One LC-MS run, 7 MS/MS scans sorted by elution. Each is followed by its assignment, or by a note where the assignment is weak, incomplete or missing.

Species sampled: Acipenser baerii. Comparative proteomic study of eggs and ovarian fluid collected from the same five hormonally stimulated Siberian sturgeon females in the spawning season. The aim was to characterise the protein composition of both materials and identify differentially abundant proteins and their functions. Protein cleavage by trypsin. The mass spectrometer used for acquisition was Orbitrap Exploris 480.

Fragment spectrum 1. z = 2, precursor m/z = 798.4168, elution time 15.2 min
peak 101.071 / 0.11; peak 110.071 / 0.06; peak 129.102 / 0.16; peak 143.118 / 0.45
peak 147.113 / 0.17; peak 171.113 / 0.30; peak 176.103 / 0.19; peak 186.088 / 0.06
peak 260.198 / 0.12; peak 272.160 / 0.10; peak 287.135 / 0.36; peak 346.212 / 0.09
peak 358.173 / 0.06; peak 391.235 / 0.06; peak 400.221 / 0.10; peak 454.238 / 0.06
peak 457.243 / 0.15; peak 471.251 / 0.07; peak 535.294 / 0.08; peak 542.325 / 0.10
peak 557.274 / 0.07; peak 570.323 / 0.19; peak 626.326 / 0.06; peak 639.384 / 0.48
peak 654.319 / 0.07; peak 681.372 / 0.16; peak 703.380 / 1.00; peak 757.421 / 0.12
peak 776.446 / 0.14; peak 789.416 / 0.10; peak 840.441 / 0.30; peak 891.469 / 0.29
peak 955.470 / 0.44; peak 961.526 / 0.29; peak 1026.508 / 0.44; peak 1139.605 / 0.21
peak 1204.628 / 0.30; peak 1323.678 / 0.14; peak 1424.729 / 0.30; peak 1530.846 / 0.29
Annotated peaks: 147.11 -> y1+ +K, 260.20 -> y2+ +I, 535.29 -> y4+ +M[Oxidation]Q, 703.38 -> y6+ +PA, 840.44 -> y7+ +H, 955.47 -> y8+ +N[Deamidated], 1026.51 -> y9+ +A, 1139.61 -> y10+ +L, 171.11 -> b2+ +AV, 272.16 -> b3+ +T, 457.24 -> b5+ +GQ, 570.32 -> b6+ +L, 129.10 -> y1-H2O+, 639.38 -> y6-CH4SO+, 776.45 -> y7-CH4SO+, 891.47 -> y8-CH4SO+, 654.32 -> y12-NH3++, 143.12 -> a2+, 789.42 -> precursor-H2O++, 186.09 -> GQ internal, 287.14 -> TGQ internal, 400.22 -> TGQL internal, 557.27 -> PAM[Oxidation]QI internal, 101.07 -> Imm-Q, 110.07 -> Imm-H
Peptide call: AVTGQLAN[Deamidated]HPAM[Oxidation]QIK
How sure: 99%

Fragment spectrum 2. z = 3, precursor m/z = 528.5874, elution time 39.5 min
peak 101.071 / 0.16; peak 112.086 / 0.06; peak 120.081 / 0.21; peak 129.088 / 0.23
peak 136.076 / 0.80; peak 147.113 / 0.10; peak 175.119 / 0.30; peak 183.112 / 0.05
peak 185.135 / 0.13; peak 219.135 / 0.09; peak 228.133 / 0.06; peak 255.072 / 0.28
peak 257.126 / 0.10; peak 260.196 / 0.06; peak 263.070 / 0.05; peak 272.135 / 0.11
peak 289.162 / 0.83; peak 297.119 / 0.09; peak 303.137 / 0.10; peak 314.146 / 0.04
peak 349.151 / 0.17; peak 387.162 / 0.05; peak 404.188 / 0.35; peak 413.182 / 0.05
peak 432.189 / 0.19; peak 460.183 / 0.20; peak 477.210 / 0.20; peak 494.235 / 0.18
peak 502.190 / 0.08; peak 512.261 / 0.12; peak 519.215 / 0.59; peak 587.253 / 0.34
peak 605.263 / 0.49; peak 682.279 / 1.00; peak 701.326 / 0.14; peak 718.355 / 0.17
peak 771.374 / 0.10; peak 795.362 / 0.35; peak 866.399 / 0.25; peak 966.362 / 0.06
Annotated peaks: 175.12 -> y1+ +R, 289.16 -> y2+ +N, 404.19 -> y3+ +D, 519.22 -> y4+ +N[Deamidated], 682.28 -> y5+ +Y, 795.36 -> y6+ +I, 866.40 -> y7+ +A, 257.13 -> b2+ +QQ, 314.15 -> b3+ +G, 477.21 -> b4+ +Y, 605.26 -> b5+ +Q, 718.36 -> b6+ +I, 272.14 -> y2-NH3+, 387.16 -> y3-NH3+, 502.19 -> y4-NH3+, 297.12 -> b3-NH3+, 460.18 -> b4-NH3+, 587.25 -> b5-H2O+, 701.33 -> b6-NH3+, 771.37 -> b7-H2O+, 101.07 -> a1+, 349.15 -> QGY internal, 112.09 -> Imm-R-NH3, 136.08 -> Imm-Y
Peptide call: QQGYQIAIYN[Deamidated]DNR
How sure: 99%

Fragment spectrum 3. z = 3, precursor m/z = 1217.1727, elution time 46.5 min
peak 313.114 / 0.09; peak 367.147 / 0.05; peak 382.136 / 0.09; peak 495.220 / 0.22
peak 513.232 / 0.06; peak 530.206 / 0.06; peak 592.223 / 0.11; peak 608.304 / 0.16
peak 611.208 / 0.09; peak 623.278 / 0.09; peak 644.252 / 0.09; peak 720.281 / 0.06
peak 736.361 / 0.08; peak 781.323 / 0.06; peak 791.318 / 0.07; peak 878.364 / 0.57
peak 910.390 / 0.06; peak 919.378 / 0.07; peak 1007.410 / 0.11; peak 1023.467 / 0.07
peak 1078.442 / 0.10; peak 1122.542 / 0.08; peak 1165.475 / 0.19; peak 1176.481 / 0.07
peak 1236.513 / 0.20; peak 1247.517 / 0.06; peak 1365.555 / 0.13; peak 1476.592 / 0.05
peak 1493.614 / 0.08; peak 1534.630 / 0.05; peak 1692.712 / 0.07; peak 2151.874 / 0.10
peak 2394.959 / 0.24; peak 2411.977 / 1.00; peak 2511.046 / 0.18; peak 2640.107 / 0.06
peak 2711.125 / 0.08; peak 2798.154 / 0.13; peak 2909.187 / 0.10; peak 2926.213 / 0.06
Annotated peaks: 367.15 -> y3+ +C[Methylthio]AK, 530.21 -> y4+ +Y, 644.25 -> y5+ +N, 781.32 -> y6+ +H, 878.36 -> y7+ +P, 1007.41 -> y8+ +E, 1078.44 -> y9+ +A, 1165.48 -> y10+ +S, 1236.51 -> y11+ +A, 1365.56 -> y12+ +E, 1493.61 -> y13+ +Q, 1692.71 -> y15+ +AQ, 2151.87 -> y19+, 2411.98 -> y21+ +PY, 2511.05 -> y22+ +V, 2640.11 -> y23+ +E, 2711.13 -> y24+ +A, 2798.15 -> y25+ +S, 2926.21 -> y26+ +Q, 611.21 -> b5+, 1476.59 -> y13-NH3+, 2394.96 -> y21-NH3+, 1247.52 -> y22-NH3++, 2909.19 -> y26-NH3+, 513.23 -> b5-H3PO4+, 592.22 -> PYSED internal, 720.28 -> PYSEDQ internal
Peptide call: LSS[Phospho]DQIQSAEVPYSEDQAQQEASAEPHNYC[Methylthio]AK
How sure: 50%
Other possibilities: LS[Phospho]SDQIQSAEVPYSEDQAQQEASAEPHNYC[Methylthio]AK (45%)
The peaks do not settle the modification site.

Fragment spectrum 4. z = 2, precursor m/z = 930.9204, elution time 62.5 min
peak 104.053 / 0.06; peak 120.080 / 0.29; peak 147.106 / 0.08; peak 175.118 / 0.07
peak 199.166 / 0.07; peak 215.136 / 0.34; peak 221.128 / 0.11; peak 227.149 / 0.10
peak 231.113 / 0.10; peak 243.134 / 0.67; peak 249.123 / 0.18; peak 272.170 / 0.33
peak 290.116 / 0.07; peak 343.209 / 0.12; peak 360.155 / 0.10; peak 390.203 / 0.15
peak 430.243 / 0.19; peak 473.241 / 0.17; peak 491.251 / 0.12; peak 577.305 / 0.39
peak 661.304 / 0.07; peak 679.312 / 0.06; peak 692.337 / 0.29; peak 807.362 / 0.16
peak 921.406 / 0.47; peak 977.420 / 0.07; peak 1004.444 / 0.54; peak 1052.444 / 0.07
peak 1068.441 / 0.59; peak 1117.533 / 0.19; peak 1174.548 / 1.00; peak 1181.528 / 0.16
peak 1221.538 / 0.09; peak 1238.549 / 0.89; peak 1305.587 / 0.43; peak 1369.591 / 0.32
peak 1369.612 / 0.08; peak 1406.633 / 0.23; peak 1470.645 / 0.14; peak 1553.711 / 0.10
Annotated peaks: 175.12 -> y1+ +R, 272.17 -> y2+ +P, 343.21 -> y3+ +A, 430.24 -> y4+ +S, 577.31 -> y5+ +F, 692.34 -> y6+ +D, 807.36 -> y7+ +D, 921.41 -> y8+ +N, 1068.44 -> y9+ +M[Oxidation], 1181.53 -> y10+ +I, 1238.55 -> y11+ +G, 1369.59 -> y12+ +M, 1470.65 -> y13+ +T, 243.13 -> b2+ +LE, 390.20 -> b3+ +F, 491.25 -> b4+ +T, 679.31 -> b6+ +MG, 1004.44 -> y9-CH4SO+, 1117.53 -> y10-CH4SO+, 1174.55 -> y11-CH4SO+, 1305.59 -> y12-CH4SO+, 1406.63 -> y13-CH4SO+, 1553.71 -> y14-CH4SO+, 473.24 -> b4-H2O+, 661.30 -> b6-H2O+, 215.14 -> a2+, 221.13 -> FT-CO internal, 231.11 -> FT-H2O internal, 249.12 -> FT internal, 290.12 -> TMG internal, 104.05 -> Imm-M, 120.08 -> Imm-F
Peptide call: LEFTMGIM[Oxidation]NDDFSAPR at M+1
How sure: 99%

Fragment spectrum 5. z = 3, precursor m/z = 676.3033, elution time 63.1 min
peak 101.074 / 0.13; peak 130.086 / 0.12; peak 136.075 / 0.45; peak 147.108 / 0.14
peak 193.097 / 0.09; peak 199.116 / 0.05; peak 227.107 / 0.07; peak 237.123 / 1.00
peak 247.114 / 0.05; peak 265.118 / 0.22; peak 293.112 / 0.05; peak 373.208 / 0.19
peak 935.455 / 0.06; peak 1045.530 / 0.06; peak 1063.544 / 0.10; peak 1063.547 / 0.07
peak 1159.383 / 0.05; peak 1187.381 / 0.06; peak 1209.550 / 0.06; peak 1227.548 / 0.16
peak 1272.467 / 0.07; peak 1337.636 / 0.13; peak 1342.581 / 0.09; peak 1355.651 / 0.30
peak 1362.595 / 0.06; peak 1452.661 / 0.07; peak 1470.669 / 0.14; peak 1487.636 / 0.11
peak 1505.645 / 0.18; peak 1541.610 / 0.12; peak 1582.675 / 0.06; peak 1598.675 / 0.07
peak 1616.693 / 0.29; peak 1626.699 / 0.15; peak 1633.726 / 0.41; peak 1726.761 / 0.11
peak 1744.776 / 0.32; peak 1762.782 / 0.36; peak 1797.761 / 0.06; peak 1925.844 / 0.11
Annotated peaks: 373.21 -> y3+ +PEK, 1355.65 -> y12+, 1470.67 -> y13+ +D, 1633.73 -> y14+ +Y, 1762.78 -> y15+ +E, 1925.84 -> y16+ +Y, 265.12 -> b2+ +TY, 1187.38 -> b9+, 1541.61 -> b13+, 130.09 -> y1-NH3+, 1337.64 -> y12-H2O+, 1452.66 -> y13-H2O+, 1744.78 -> y15-H2O+, 237.12 -> a2+, 1159.38 -> a9+, 293.11 -> YE internal, 136.08 -> Imm-Y
Peptide call: TYEYDYEGQLLAGLPEK plus a calcium ion in place of two protons (+37.947 Da), site not determined
How sure: 90%

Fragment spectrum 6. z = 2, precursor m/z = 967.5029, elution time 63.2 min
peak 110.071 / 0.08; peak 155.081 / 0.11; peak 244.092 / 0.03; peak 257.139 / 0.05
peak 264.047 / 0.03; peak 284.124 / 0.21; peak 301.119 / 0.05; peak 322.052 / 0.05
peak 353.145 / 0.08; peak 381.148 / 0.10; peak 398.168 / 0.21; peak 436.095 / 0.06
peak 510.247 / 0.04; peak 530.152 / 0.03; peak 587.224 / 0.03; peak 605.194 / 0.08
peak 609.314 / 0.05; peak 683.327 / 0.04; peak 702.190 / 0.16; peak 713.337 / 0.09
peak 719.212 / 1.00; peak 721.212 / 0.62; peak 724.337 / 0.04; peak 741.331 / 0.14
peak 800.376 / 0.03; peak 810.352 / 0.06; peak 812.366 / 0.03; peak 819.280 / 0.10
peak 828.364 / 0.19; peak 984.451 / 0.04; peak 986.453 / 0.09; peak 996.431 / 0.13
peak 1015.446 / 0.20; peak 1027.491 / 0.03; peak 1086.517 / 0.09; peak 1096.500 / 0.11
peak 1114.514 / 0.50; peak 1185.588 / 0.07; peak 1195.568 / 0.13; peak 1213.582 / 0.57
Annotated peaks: 683.33 -> y6+, 257.14 -> a2+, 110.07 -> Imm-H
Peptide call: HFIDQGLN[Deamidated]IVLSQSYAK
How sure: 35%
Other possibilities: HFIDQ[Deamidated]GLNIVLSQSYAK (15%); other (50%)

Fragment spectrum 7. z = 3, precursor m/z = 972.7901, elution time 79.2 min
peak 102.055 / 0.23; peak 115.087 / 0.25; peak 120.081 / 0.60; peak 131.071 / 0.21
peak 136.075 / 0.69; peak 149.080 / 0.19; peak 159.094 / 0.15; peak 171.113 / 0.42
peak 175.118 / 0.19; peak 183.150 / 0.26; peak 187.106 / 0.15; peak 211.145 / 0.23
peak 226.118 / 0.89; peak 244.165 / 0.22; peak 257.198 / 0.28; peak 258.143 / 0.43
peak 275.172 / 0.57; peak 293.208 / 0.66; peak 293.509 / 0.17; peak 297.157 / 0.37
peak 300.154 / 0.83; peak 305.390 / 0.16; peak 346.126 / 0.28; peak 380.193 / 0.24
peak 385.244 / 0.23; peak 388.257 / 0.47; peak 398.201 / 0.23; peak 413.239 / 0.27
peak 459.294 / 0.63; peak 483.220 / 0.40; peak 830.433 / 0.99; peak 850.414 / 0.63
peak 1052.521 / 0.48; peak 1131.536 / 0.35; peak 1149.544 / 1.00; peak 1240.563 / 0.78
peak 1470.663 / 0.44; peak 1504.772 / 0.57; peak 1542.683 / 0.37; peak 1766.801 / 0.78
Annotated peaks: 275.17 -> y2+ +QK, 388.26 -> y3+ +I, 459.29 -> y4+ +A, 850.41 -> y7+ +EC[Methylthio]L, 1240.56 -> y10+ +DFQ, 1470.66 -> y12+ +TE, 1766.80 -> y15+ +PQA, 171.11 -> b2+ +LG, 300.15 -> b3+ +E, 413.24 -> b4+ +I, 1149.54 -> b11+, 258.14 -> y2-NH3+, 1131.54 -> b11-H2O+, 385.24 -> a4+, 187.11 -> SV internal, 226.12 -> PQ internal, 297.16 -> PQA internal, 346.13 -> TED internal, 398.20 -> PQAT internal, 102.06 -> Imm-E, 120.08 -> Imm-F, 136.08 -> Imm-Y
Peptide call: LGEISVESGNYPQATEDFQEC[Methylthio]LAIQK at M+1
How sure: 90%